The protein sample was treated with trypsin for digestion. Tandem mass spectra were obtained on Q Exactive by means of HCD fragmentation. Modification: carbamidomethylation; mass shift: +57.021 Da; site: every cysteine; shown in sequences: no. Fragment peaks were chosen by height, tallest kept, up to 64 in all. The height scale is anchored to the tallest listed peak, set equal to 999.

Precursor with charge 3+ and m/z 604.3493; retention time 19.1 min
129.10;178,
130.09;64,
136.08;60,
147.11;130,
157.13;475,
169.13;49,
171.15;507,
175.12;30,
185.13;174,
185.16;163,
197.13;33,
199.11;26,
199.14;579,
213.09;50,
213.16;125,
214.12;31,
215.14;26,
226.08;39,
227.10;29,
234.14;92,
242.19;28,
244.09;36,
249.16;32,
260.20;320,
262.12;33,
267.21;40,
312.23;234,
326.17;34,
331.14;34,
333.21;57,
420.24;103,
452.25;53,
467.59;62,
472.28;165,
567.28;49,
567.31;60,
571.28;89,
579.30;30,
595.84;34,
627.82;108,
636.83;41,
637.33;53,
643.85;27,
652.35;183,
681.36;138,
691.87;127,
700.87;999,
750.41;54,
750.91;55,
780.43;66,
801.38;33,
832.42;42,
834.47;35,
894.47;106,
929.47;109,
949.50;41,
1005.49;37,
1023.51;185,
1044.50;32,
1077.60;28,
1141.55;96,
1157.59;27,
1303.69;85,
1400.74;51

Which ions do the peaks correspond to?
147.11: y1 +K, 260.20: y2 +L, 472.28: y4 +PD, 834.47: y7 +SFK, 949.50: y8 +D, 1077.60: y9 +K, 1303.69: y11 +PE, 652.35: y11^2, 1400.74: y12 +P, 700.87: y12^2, 750.41: y13^2 +V, 199.14: b2 +VV, 312.23: b3 +I, 129.10: y1-H2O, 130.09: y1-NH3, 242.19: y2-H2O, 691.87: y12-H2O^2, 171.15: a2, 169.13: internal VP-CO, 185.16: internal VI-CO, 197.13: internal VP, 199.11: internal PE-CO, 213.09: internal PD, 213.16: internal VI, 227.10: internal PE, 326.17: internal PDL, 452.25: internal PPEK, 567.28: internal PPEKD, 750.91: y13^2 isotope

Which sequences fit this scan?
VVIVPPEKDSFKPDLK
Probability: 0.99

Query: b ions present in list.
b2 and b3.

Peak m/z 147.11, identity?
Peak at m/z 147.11, assigned y1: the last residue (K), charge 1+.

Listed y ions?
y1, y2, y4, y7, y8, y9, y11, y12 and y13.